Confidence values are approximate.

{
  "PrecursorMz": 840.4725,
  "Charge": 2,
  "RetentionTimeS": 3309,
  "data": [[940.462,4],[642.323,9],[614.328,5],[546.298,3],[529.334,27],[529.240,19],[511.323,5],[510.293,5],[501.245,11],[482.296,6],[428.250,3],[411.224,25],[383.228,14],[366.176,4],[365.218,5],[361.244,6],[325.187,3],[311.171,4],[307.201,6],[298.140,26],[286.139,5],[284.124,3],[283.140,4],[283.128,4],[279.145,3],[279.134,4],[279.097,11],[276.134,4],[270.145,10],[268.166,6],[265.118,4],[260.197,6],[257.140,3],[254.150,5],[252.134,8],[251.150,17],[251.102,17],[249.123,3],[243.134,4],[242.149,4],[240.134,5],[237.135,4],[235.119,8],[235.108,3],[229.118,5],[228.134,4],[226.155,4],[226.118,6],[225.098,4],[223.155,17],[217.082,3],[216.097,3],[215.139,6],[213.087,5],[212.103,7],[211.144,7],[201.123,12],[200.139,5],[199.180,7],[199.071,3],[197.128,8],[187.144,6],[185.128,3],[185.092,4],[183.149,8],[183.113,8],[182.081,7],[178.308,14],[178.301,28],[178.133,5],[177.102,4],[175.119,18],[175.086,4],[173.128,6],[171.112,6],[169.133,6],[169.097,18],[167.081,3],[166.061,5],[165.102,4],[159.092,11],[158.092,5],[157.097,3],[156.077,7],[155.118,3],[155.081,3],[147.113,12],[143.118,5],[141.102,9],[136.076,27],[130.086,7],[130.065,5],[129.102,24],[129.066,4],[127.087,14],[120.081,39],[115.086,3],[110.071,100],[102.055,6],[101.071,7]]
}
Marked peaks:
147.113,y1
260.197,y2
361.244,y3
529.334,y5
279.097,b2
529.240,b4
642.323,b5
129.102,y1-18
130.086,y1-17
511.323,y5-18
251.102,a2
501.245,a4
614.328,a5
252.134,internal-PAT-18
268.166,internal-VPA
270.145,internal-PAT
298.140,internal-PAE
383.228,internal-PATL
411.224,internal-LPAE
510.293,internal-PAEIV
102.055,E immonium
110.071,H immonium
136.076,Y immonium
Likeliest peptide: DYLHLPAEIVPATLK
Confidence: secure
Alternatives: n/a
Modified residues: none
Elemental formula: C79H126N18O22
Mass error: +0.6 ppm
Explained intensity: 43%
Protein: Plectin/eS10 N-terminal domain-containing protein (O3P69_016606, A0AAW0SY20)
Order not shown by the fragments: D1-Y2, L3-H4, P6-V10, P11-A12

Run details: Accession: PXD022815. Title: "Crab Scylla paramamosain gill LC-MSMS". organism=Scylla paramamosain. Digestion of the proteins employed trypsin. Peptides were fragmented with HCD and the spectra were recorded on Orbitrap Fusion Lumos.